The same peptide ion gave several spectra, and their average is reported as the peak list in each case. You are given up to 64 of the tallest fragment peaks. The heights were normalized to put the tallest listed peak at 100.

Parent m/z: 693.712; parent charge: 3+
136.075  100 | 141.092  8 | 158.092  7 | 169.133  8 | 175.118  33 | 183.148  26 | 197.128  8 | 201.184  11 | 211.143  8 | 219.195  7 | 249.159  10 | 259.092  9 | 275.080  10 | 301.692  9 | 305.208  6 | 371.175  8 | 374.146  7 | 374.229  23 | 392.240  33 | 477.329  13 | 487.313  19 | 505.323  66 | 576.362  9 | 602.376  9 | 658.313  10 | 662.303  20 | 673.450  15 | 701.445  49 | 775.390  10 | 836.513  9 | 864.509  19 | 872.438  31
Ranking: {"(itraq8)-SLPVYIETPIC(cam)NVNR": 0.99}
Modified residues: an iTRAQ 8-plex tag on the N-terminus and carbamidomethylation on C11
Matched intensity: 84%
Cleavages seen: 9 of 14
Source protein: Glutamate synthase 1 [NADH], chloroplastic (GLT1, Q9LV03)
Order not shown by the fragments: I6-T8, C11-N14
Marked peaks:
- 136.075: imm. Y
- 158.092: y1-NH3
- 169.133: internal-PV-CO
- 175.118: y1
- 183.148: internal-LP-CO
- 197.128: internal-PV
- 211.143: internal-LP
- 275.080: internal-C(cam)N
- 305.208: intact tag
- 371.175: internal-PIC(cam)
- 374.146: internal-C(cam)NV
- 392.240: b1
- 477.329: a2
- 487.313: b2-H2O
- 505.323: b2
- 602.376: b3
- 662.303: y5
- 673.450: a4
- 701.445: b4
- 775.390: y6
- 836.513: a5
- 864.509: b5
- 872.438: y7

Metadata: Species: Arabidopsis thaliana. Precursors were fragmented using HCD.